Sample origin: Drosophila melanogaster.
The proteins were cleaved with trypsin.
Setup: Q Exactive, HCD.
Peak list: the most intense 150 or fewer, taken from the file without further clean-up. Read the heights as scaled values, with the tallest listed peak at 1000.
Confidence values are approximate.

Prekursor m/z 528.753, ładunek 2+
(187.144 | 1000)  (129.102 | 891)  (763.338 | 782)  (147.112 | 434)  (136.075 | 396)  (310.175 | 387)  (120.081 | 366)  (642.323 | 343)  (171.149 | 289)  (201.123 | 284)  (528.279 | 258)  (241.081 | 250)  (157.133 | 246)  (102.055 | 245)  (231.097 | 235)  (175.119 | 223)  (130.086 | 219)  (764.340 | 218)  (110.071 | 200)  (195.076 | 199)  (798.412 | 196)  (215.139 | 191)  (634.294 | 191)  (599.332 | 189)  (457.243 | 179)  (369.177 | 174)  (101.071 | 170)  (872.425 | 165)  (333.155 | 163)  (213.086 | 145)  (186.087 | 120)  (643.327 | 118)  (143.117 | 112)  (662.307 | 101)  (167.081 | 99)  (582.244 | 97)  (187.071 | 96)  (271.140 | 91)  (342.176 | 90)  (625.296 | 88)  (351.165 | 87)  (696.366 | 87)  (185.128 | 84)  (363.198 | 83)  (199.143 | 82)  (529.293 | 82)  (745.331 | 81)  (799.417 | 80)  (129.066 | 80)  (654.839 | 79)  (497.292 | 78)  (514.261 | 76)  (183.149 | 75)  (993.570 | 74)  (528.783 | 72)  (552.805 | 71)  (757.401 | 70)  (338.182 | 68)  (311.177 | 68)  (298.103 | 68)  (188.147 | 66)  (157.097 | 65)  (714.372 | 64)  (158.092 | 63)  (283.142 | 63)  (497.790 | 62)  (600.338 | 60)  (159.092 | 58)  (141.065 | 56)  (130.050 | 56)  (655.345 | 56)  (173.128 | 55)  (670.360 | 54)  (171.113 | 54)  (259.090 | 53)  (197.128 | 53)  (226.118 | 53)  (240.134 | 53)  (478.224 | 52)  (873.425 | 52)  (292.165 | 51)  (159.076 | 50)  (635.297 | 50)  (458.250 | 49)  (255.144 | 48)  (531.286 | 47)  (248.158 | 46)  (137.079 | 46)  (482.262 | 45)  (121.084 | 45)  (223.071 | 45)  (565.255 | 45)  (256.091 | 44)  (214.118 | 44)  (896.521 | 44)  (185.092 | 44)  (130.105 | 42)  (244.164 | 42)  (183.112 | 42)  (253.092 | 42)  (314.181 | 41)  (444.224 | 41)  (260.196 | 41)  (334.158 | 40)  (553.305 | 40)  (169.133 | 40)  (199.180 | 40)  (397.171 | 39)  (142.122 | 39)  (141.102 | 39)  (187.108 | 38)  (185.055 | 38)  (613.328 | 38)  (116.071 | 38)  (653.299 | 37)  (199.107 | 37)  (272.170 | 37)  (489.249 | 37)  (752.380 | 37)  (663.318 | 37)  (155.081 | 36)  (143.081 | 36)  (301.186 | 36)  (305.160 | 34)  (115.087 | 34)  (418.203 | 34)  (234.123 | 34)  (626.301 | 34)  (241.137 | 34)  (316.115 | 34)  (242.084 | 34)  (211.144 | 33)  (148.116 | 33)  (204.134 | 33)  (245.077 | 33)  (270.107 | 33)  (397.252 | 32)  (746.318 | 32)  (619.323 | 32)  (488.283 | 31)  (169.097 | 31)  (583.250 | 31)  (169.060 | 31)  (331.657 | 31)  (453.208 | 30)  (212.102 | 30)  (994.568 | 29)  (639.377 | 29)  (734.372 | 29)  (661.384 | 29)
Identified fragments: y_1 +K (147.112); y_2 +Y (310.175); y_3 +F (457.243); y_5 +NA (642.323); y_7 +GV (798.412); b_2 +EE (259.090); b_3 +G (316.115); y_1-H2O (129.102); y_1-NH3 (130.086); y_2-H2O (292.165); y_5-NH3 (625.296); b_2-H2O (241.081); b_3-H2O (298.103); b_4-H2O (397.171); a_1 (102.055); a_2 (231.097); internal-GVN (271.140); internal-NAF (333.155); internal-GVNA (342.176); immonium F (120.081); immonium Y (136.075); immonium F iso1 (121.084); y_1-H2O iso1 (130.105); immonium Y iso1 (137.079); y_1 iso1 (148.116); b_2-H2O iso1 (242.084); y_2 iso1 (311.177); internal-NAF iso1 (334.158); y_3 iso1 (458.250); y_5-NH3 iso1 (626.301); y_5 iso1 (643.327); y_7 iso1 (799.417)
Match: EEGVNAFYK
Estimated confidence: 99%
Mods: none
Elemental formula: C48H69N11O16
Calculated monoisotopic mass: 1055.4924 Da
Matched intensity: 35%
Bond coverage: 6 of 8
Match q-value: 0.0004
Source protein: Phosphate carrier protein, mitochondrial (Mpcp2, Q9XZE4)
Protein positions: 207-215
Protein's organism: Drosophila melanogaster
Order not shown by the fragments: N5-A6